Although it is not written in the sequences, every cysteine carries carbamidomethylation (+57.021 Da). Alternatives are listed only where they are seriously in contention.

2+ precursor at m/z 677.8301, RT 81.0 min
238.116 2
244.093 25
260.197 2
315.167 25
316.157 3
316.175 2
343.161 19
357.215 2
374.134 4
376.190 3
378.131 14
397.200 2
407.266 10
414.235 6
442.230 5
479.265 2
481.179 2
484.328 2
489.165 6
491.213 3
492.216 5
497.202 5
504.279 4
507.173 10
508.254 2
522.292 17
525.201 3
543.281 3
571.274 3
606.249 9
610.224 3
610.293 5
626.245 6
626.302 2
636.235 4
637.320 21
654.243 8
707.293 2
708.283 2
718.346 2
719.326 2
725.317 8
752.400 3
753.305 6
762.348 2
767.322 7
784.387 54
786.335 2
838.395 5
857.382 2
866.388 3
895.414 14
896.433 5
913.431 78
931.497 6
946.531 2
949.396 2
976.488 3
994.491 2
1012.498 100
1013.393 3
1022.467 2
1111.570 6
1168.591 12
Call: EGGVVEFDDFLK (prob. 0.55) or DAGVVEFDDFLK (prob. 0.35)
Another sequence also explains some of the peaks.
Annotated peaks, assuming the first: y2 260.20, y3 407.27, y4 522.29, y5 637.32, y6 784.39, y7 913.43, y8 1012.50, y9 1111.57, y10 1168.59, b3 244.09, b4 343.16, b5 442.23, b6 571.27, b7 718.35, y4-H2O 504.28, y7-H2O 895.41, y8-H2O 994.49, a4 315.17, a5 414.24, a6 543.28, internal-VEF 376.19, internal-FDD 378.13, internal-VEFD 491.21, internal-EFDD 507.17, internal-FDDF 525.20

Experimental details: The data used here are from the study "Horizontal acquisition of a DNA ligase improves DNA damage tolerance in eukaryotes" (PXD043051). The sample material stems from Adineta vaga. Sample details: material: whole animal soluble protein extract. Digestion protease: trypsin. MS/MS acquired on timsTOF Pro.